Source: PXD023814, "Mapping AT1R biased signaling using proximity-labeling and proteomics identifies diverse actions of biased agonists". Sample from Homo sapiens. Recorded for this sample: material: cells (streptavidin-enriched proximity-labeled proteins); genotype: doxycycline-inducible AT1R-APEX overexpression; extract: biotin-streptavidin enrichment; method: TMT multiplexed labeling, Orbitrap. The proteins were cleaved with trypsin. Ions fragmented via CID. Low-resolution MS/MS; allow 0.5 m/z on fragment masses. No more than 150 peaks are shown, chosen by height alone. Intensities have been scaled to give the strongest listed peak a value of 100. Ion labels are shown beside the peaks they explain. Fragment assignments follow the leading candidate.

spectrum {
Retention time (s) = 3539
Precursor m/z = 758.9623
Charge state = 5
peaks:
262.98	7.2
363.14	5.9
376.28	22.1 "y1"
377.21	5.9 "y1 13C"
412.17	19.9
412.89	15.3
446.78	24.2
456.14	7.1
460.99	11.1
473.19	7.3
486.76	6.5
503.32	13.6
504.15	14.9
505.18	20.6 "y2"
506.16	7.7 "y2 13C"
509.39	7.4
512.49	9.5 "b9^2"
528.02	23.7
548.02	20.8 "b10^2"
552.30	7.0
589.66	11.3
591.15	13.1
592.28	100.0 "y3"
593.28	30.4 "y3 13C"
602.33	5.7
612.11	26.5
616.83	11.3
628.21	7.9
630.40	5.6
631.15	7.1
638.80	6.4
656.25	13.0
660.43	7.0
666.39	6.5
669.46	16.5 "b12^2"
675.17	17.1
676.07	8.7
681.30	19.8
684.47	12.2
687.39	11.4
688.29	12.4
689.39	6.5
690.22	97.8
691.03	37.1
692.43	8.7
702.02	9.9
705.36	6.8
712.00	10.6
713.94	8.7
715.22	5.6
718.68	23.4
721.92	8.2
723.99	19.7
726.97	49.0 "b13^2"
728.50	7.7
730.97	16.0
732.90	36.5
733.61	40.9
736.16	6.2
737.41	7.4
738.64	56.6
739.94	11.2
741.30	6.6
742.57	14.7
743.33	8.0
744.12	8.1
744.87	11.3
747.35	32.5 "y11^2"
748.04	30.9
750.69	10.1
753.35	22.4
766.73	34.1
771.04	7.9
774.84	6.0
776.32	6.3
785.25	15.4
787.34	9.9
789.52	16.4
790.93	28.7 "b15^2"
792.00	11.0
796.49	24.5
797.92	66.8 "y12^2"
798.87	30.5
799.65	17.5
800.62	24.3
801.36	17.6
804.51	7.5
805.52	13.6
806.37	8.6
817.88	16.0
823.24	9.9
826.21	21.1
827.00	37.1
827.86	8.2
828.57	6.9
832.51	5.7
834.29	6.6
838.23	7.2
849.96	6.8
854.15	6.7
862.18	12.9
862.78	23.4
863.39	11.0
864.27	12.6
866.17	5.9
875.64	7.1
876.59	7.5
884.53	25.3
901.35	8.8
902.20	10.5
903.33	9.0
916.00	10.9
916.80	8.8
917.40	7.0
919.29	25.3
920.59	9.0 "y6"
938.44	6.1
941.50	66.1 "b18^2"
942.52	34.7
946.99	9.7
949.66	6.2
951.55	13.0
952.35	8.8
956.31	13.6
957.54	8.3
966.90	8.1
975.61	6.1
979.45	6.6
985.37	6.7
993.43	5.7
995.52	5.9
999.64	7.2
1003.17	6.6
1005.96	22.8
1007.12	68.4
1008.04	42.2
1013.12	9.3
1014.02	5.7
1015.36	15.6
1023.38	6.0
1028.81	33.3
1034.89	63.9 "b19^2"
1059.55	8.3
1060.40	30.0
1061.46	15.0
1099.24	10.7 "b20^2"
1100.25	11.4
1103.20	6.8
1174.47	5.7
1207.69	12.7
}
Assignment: [+229.1629]-ASAGHAVSIAQDDAGADDWETDPDFVNDVSEK[+229.1629]
Probability: 99%
Calculated monoisotopic mass: 3789.7648 Da; Precursor error: +2.7 ppm; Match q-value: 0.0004; Protein match: Src substrate cortactin (CTTN, Q14247); Protein positions: 4-35; Taxon: Homo sapiens; Observed mass: 3789.775 Da; Order taken from the database: A1-I9, Q11-D12, A14-G15, A16-D18, D22-V26, N27-V29